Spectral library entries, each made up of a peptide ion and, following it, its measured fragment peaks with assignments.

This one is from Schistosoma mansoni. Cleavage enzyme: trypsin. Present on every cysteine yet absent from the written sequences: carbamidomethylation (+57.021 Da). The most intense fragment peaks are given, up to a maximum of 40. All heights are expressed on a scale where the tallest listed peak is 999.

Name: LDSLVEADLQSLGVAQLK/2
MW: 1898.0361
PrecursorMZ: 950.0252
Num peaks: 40
136.076 520
147.113 306 y1
169.097 150
173.128 325
175.119 313
183.113 214
197.128 179
199.180 151
201.123 473 a2
213.087 164
215.139 303
228.134 190 internal GVA
229.118 653 b2
243.134 151
260.196 216 y2
270.145 179
283.139 317
298.139 999 b3-18
316.150 925 b3
317.176 245
383.230 265
399.198 217
411.227 232 b4-18
415.225 177
423.197 146
429.241 215 b4
451.230 149
459.293 642 y4
558.367 164 y5
615.384 639 y6
656.334 259
737.439 234
815.497 444 y8
844.400 160
1056.632 184 y10
1171.649 210 y11
1207.634 270
1242.687 324 y12
1371.751 286 y13
1470.810 205 y14
Match probability: 0.99

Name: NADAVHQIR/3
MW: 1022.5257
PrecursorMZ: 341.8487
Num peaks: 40
72.081 182 V immonium
84.081 135
86.097 95 L/I immonium
87.055 167 a1
88.039 89 D immonium
99.055 84
110.071 413 H immonium
113.071 76
124.039 188
129.102 68
141.066 94
143.118 73
158.092 130 a2
159.076 60 internal AD-28
175.119 181 y1
187.071 78 internal AD
208.071 46
237.134 48 internal VH
239.066 41
266.124 60 internal HQ
267.060 36
268.092 71
288.203 117 y2
338.098 51
381.223 38
399.233 67 y3-17
416.261 330 y3
476.225 84
518.281 162
536.295 32 y4-17
546.229 54
553.320 999 y4
635.361 54 y5-17
652.388 245 y5
723.426 74 y6
838.449 36 y7
859.451 48
902.447 104
919.472 102
989.480 47
Match probability: 0.99

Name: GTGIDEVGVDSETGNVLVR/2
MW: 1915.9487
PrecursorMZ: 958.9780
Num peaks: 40
136.076 91
138.055 36
143.118 59
147.113 52
159.076 43 b2
175.119 175 y1
183.113 36
198.087 72 b3-18
201.123 52
215.139 33
216.098 38 b3
217.082 40 internal SE
245.076 79 internal DE
283.175 37
286.140 44 internal GID
301.186 47
317.175 40
387.188 31 internal TGID
387.272 50 y3
401.212 36
426.197 61 b5-18
555.242 43 b6-18
654.313 41 b7-18
657.407 47 y6
758.452 120 y7
887.485 43 y8
974.526 373 y9
992.456 39
1072.519 36 y10-17
1080.497 39
1089.551 430 y10
1188.632 91 y11
1189.615 73
1228.607 37 y12-17
1245.642 999 y12
1344.712 344 y13
1358.625 41
1473.761 72 y14
1474.754 72 y14 isotope
1588.791 211 y15
Match probability: 0.99

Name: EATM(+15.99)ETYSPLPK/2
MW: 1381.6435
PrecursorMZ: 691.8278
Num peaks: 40
102.055 158 a1
110.072 513
120.081 321
129.102 829 y1-18
130.086 273 y1-17
136.076 446 Y immonium
143.118 83
147.112 441 y1
149.023 136
155.081 113
157.097 157 internal SP-28
167.081 85 internal SP-18
173.056 81
173.092 165 a2
173.128 84
175.119 270
183.076 95 b2-18
185.092 140 internal SP
199.107 120
199.180 142
201.123 265
215.138 87
223.155 134
226.119 85
226.154 166 y2-18
227.102 137
244.129 101
244.165 999 y2
249.091 100 internal TM(+15.99)
258.144 102
272.124 109
284.124 106 b3-18
401.169 118
454.302 200 y4
541.333 120 y5
704.400 130 y6
805.448 142 y7
835.436 125
934.489 165 y8
1155.590 104
Match probability: 0.99